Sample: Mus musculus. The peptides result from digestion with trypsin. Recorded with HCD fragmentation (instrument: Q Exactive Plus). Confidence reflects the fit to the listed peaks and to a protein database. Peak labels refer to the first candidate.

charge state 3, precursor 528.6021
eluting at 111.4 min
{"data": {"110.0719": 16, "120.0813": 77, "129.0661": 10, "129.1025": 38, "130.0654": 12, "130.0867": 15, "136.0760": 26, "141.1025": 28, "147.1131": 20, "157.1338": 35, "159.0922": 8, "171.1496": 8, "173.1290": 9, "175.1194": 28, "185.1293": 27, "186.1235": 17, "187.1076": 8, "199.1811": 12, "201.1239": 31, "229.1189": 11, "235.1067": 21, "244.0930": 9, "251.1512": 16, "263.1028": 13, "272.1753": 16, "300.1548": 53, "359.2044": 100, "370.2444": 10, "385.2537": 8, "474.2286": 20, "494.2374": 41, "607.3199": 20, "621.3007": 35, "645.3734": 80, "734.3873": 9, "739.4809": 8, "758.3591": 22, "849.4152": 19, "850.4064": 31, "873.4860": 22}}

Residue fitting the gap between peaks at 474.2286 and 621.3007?
The observed gap, 147.0721, agrees with the residue mass of phenylalanine (F), 147.0684.

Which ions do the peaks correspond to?
175.1194,y1 +R
359.2044,y3 +PS
474.2286,y4 +D
621.3007,y5 +F
734.3873,y6 +L
849.4152,y7 +D
251.1512,b2 +HL
494.2374,b4 +QD
607.3199,b5 +L
850.4064,b7 +QD
201.1239,internal DL-CO
229.1189,internal DL
235.1067,internal FD-CO
244.0930,internal QD
263.1028,internal FD
110.0719,imm. H
120.0813,imm. F

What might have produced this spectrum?
HLQDLQDLFDPSR
Estimated confidence: almost certain
Could also be: n/a